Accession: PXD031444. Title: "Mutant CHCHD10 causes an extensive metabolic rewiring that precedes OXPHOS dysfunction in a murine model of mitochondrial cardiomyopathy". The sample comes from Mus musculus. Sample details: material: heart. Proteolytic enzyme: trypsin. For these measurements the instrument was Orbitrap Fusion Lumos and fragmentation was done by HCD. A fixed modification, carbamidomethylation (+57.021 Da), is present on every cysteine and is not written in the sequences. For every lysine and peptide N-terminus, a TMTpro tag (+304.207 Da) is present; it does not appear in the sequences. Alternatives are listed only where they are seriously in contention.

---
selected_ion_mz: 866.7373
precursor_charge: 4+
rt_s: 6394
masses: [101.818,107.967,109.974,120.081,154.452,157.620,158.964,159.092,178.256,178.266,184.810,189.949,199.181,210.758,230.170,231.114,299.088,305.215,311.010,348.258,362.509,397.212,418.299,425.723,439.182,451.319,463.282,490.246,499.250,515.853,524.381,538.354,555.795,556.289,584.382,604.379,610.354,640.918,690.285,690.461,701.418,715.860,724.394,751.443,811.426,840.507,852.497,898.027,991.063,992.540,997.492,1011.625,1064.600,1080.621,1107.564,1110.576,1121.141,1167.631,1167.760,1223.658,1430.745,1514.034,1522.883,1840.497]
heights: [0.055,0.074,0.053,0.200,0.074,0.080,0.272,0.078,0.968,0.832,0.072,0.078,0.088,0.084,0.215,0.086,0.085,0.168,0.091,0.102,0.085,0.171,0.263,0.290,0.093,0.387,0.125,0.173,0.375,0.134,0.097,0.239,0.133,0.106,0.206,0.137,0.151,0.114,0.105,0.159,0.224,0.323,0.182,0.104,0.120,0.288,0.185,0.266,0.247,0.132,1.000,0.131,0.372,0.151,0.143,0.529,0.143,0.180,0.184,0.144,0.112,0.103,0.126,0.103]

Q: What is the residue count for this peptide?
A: It contains 22 residues.

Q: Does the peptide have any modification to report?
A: No, nothing to report.

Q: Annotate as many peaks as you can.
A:
* 451.319 = y1 +K
* 515.853 = y3^2 +FK
* 1167.760 = y4 +H
* 584.382 = y4^2
* 640.918 = y5^2 +I
* 690.461 = y6^2 +V
* 840.507 = y9^2 +GQD
* 898.027 = y10^2 +D
* 991.063 = y11^2 +W
* 1064.600 = y12^2 +F
* 1121.141 = y13^2 +L
* 463.282 = b2 +AS
* 610.354 = b3 +F
* 724.394 = b4 +N
* 811.426 = b5 +S
* 997.492 = b7 +GE
* 1110.576 = b8 +L
* 1223.658 = b9 +L
* 348.258 = a1
* 120.081 = immonium F
* 159.092 = immonium W
* 305.215 = tag ion

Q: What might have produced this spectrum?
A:
#1 ASFNSGELLLFWDGQDVIHFKK - 99%